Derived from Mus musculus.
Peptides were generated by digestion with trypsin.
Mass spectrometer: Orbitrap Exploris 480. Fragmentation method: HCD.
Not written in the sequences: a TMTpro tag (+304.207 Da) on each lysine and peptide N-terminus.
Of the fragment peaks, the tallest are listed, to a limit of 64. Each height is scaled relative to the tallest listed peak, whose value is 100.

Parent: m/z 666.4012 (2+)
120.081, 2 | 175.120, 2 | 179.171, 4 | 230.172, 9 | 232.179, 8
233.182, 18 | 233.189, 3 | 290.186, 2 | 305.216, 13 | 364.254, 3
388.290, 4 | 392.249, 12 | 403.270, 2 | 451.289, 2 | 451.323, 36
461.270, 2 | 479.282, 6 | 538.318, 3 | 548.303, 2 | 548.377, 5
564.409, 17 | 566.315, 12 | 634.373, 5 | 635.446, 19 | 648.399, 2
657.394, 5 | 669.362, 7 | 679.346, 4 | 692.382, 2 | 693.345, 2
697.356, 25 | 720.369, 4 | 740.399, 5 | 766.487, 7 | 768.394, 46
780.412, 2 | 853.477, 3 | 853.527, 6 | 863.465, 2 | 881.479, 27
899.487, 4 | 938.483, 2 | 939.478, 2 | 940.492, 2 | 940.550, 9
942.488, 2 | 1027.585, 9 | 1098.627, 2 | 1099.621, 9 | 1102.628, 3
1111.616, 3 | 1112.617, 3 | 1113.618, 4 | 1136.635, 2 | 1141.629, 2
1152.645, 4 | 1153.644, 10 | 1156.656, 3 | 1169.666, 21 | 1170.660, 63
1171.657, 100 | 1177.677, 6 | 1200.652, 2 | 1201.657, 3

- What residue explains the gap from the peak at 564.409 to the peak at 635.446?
  They sit 71.037 apart, and that matches alanine (A) (residue mass 71.037).

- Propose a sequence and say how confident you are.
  {"SSSMALK": "secure"}

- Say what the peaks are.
  305.216  cleaved tag
364.254  a1
392.249  b1
451.289  a2
451.323  y1
461.270  b2-H2O
479.282  b2
538.318  a3
548.303  b3-H2O
564.409  y2
566.315  b3
635.446  y3
657.394  p-H2O 2+
669.362  a4
679.346  b4-H2O
697.356  b4
740.399  a5
766.487  y4
768.394  b5
853.527  y5
863.465  b6-H2O
881.479  b6
940.550  y6

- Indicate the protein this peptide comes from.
  Prickle-like protein 2 (Prickle2, Q80Y24), residues 452 to 458.

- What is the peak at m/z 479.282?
  The ion b2 gives the peak at m/z 479.282; it corresponds to the first 2 residues (SS), charge 1+.

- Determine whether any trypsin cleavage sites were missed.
  No, none.

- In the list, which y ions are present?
  y1, y2, y3, y4, y5 and y6.